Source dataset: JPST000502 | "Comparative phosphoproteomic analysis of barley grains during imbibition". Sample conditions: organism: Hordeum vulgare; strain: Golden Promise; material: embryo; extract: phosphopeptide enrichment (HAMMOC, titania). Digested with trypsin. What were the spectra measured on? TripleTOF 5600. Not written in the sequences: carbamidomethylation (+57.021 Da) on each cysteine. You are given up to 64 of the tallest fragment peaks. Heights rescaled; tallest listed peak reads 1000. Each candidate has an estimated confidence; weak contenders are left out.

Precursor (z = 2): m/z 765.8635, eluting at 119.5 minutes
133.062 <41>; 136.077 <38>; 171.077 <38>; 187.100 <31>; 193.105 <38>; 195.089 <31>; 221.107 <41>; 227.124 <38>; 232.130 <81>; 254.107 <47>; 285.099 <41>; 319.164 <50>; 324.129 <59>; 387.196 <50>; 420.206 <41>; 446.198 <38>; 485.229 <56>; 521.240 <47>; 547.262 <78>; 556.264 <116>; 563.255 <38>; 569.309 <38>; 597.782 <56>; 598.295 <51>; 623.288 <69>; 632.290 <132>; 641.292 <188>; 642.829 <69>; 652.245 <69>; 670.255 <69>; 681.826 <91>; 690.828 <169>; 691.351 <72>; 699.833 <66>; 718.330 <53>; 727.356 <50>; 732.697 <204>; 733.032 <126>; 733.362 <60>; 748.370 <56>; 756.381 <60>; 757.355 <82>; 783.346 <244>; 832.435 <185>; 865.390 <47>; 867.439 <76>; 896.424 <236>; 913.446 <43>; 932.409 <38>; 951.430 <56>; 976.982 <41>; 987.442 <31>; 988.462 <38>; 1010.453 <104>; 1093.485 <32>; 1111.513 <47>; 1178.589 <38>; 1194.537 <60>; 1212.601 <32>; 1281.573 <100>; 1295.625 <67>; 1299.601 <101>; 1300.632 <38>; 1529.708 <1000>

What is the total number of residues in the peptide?
Length: 15 residues.

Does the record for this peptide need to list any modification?
Yes, this peptide has oxidation on M2.

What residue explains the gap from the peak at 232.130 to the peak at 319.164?
Observed difference: 87.034. Matching residue: serine (S). Residue mass: 87.032.

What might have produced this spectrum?
1) HM[+15.9949]GPGSSIINTTSVN	strong

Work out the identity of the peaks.
y1 (133.062); y2 (232.130); b2 (285.099); y3 (319.164); y4 (420.206); b11-H2O^2 (547.262); b11^2 (556.264); b12-H2O^2 (597.782); b13-H2O^2 (641.292); b7-H2O (652.245); b7 (670.255); b14-H2O^2 (690.828); b14^2 (699.833); y7 (748.370); p-NH3^2 (757.355); b8 (783.346); b9 (896.424); b10 (1010.453); b11-H2O (1093.485); b11 (1111.513); b12-H2O (1194.537); b13-H2O (1281.573); b13 (1299.601)